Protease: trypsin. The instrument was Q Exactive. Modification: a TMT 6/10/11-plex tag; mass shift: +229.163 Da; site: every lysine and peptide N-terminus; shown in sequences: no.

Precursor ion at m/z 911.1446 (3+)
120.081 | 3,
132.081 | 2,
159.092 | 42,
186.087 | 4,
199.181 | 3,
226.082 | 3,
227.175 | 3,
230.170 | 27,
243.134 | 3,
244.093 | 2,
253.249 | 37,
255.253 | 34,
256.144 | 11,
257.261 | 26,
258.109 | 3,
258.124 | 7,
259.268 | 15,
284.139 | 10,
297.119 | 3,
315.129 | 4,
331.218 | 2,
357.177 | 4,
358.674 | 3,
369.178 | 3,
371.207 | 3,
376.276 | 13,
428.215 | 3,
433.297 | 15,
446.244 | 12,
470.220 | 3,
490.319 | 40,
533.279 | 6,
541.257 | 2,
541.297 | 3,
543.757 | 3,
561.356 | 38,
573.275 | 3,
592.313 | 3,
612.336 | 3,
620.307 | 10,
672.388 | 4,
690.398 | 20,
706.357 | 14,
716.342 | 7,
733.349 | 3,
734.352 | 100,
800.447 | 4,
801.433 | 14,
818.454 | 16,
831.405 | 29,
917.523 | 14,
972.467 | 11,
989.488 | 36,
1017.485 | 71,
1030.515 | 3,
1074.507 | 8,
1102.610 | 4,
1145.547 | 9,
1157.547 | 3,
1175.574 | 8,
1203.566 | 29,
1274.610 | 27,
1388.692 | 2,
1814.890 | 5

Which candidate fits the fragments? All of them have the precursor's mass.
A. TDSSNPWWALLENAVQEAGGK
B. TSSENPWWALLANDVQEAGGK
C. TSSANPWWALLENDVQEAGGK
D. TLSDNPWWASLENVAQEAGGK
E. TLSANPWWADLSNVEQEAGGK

Result: A, TDSSNPWWALLENAVQEAGGK. b and y ions with a match: 18 for A, 9 for B, 9 for C, 8 for D and 7 for E.

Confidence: 99%
Fragment ions:
734.352,b5
1017.485,b7
159.092,immonium W
490.319,y3
561.356,y4
989.488,a7
831.405,b6
1203.566,b8
230.170,tag ion
1274.610,b9
690.398,y5
818.454,y6
433.297,y2
917.523,y7
706.357,a5
801.433,y6-NH3
376.276,y1
446.244,b2
256.144,internal-PW-CO
620.307,b4
284.139,internal-PW
1175.574,a8
716.342,b5-H2O
258.124,internal-WA
533.279,b3
1814.890,b14
1102.610,y9
800.447,y6-H2O
357.177,internal-LEN
672.388,y5-H2O
315.129,internal-ENA
186.087,internal-NA
470.220,internal-PWW
428.215,internal-LENA
243.134,internal-LE
592.313,a4
199.181,internal-LL-CO
226.082,internal-EN-H2O
371.207,internal-WAL
297.119,internal-ENA-H2O
227.175,internal-LL
258.109,internal-QE
244.093,internal-EN
541.257,internal-PWWA
331.218,b1